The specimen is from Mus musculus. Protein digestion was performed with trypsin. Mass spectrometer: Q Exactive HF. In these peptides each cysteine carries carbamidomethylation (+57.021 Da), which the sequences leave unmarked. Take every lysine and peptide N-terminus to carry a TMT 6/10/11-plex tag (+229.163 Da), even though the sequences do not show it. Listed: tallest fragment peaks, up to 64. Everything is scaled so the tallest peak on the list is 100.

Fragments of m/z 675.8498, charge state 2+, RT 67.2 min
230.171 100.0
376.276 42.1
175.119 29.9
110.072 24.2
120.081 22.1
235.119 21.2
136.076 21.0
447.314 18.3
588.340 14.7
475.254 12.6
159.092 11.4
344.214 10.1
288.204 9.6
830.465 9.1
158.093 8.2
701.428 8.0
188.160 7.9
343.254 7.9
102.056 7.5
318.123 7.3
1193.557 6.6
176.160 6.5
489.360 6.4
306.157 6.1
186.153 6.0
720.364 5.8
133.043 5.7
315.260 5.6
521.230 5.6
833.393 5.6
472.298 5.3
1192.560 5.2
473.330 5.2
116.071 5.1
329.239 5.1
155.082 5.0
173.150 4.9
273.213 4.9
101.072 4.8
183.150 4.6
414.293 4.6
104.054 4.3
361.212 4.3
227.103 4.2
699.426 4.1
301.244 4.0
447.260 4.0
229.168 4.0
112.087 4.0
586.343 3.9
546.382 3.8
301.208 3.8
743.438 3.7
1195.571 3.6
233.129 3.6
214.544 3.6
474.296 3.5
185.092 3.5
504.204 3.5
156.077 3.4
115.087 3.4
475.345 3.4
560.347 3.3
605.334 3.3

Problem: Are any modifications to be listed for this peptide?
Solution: The answer is no.

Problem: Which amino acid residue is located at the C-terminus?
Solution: R, arginine.

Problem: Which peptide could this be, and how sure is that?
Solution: NMLLEWCR [99%]

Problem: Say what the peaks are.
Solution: 175.12 (y1 +R), 521.23 (y3 +WC), 344.21 (b1 +N), 475.25 (b2 +M), 588.34 (b3 +L), 701.43 (b4 +L), 830.47 (b5 +E), 158.09 (y1-NH3), 318.12 (y2-NH3), 504.20 (y3-NH3), 447.26 (a2), 560.35 (a3), 102.06 (imm. E), 104.05 (imm. M), 112.09 (imm. R-NH3), 133.04 (imm. C(cam)), 159.09 (imm. W), 230.17 (intact tag)

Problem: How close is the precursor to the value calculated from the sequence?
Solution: The mass error is +4.7 ppm, as the calculated m/z is 675.8466.